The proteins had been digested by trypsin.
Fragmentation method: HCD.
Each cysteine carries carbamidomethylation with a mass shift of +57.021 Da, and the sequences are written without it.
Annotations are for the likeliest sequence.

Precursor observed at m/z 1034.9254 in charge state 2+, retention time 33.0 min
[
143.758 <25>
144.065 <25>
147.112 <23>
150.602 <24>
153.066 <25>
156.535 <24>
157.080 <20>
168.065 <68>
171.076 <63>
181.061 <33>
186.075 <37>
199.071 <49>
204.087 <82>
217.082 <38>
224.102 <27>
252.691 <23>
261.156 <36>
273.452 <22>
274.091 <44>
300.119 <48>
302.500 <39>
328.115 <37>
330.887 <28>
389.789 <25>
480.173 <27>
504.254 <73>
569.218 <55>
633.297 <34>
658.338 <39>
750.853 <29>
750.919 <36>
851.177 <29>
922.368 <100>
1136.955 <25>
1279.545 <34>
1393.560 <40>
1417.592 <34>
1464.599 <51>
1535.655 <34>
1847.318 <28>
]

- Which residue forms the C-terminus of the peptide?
  K = lysine.

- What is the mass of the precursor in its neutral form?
  That works out to 2067.836 Da: (m/z − 1.00728) × 2.

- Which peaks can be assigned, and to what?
  147.112	y1
261.156	y2
504.254	y4
633.297	y5
922.368	y7
1393.560	y11
1464.599	y12
217.082	b2
199.071	b2-H2O
328.115	b3-H2O

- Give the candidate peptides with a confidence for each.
  ESESTAADQEVCEEGWNK [0.99]

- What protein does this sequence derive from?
  Isoform 2 of Aggrecan core protein (ACAN, P16112-2), residues 2271 to 2288; the same sequence is also encoded elsewhere (other genes: 1).

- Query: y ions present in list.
  y1, y2, y4, y5, y7, y11 and y12.

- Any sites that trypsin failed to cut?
  Missed sites: 0.

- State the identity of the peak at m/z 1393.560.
  The ion observed at m/z 1393.560 is y11. It represents the last 11 residues (DQEVCEEGWNK), charge 1+.